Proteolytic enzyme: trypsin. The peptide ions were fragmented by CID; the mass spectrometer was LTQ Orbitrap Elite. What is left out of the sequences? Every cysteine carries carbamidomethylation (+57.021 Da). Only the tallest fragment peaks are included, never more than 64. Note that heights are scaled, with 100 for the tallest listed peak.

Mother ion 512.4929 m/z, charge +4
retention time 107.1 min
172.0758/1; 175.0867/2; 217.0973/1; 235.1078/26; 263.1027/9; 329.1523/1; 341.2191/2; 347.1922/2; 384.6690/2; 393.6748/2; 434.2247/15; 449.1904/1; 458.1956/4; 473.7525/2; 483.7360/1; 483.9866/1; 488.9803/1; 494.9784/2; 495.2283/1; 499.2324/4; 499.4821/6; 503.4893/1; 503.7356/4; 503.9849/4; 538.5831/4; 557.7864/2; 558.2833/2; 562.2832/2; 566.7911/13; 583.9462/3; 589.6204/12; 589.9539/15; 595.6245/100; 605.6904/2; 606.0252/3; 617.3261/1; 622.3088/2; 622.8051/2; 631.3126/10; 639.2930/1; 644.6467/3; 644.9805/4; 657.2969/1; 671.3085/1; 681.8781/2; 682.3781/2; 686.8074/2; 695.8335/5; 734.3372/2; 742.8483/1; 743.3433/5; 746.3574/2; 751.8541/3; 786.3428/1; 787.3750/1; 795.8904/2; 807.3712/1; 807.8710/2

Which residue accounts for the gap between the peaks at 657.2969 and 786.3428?
Gap 129.0459: glutamate (E), residue mass 129.0426.

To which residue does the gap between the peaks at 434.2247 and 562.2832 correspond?
The difference is 128.0585, which corresponds to glutamine (Q), residue mass 128.0586.

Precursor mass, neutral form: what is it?
Take the m/z, subtract 1.00728, multiply what remains by 4, and you get 2045.942 Da.

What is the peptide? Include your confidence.
DFGHVTEEWRDLQSAEK 99%

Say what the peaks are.
347.1922 → y3
434.2247 → y4
562.2832 → y5
473.7525 → y8^2
566.7911 → y9^2
631.3126 → y10^2
695.8335 → y11^2
746.3574 → y12^2
795.8904 → y13^2
595.6245 → y15^3
644.6467 → y16^3
483.7360 → y16^4
263.1027 → b2
657.2969 → b6
329.1523 → b6^2
786.3428 → b7
393.6748 → b7^2
458.1956 → b8^2
743.3433 → b12^2
807.3712 → b13^2
538.5831 → b13^3
557.7864 → y9-18^2
558.2833 → y9-17^2
622.3088 → y10-18^2
622.8051 → y10-17^2
787.3750 → y13-17^2
639.2930 → b6-18
384.6690 → b7-18^2
449.1904 → b8-18^2
734.3372 → b12-18^2
235.1078 → a2
483.9866 → y16^4 isotope
644.9805 → y16^3 isotope
807.8710 → b13^2 isotope